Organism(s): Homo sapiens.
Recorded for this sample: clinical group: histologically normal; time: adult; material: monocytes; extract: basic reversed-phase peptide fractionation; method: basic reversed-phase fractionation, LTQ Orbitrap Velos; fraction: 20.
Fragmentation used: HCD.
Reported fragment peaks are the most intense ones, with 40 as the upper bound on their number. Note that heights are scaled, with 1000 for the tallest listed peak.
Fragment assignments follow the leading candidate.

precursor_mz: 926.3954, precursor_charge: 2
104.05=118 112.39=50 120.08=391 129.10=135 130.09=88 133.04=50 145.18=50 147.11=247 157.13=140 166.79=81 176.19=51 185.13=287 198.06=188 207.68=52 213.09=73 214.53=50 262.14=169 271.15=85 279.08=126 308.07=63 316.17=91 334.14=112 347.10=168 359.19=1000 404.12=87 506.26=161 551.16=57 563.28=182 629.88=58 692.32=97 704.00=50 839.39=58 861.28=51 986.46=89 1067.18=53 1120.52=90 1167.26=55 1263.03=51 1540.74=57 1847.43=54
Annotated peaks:
imm(M): 104.05
imm(F): 120.08
y1-H2O: 129.10
y1-NH3: 130.09
imm(C(cam)): 133.04
y1: 147.11
a2: 157.13
b2: 185.13
internal PD: 213.09
y2: 262.14
internal MM[+15.9949]: 279.08
internal M[+15.9949]C[+57.0215]: 308.07
b3: 316.17
internal FEG: 334.14
y3: 359.19
internal C[+57.0215]NE: 404.12
y4: 506.26
internal M[+15.9949]C[+57.0215]NE: 551.16
y5: 563.28
y6: 692.32
y7: 839.39
y8: 986.46
Best candidate: IAMM[+15.9949]C[+57.0215]NEFFEGFPDK (0.98)
Mass error: +4.6 ppm; Explained intensity: 75%; Cleavages seen: 10 of 14; Protein match: Protein S100-A4 (S100A4, P26447); Species: Homo sapiens; Order taken from the database: I1-A2, M4-E7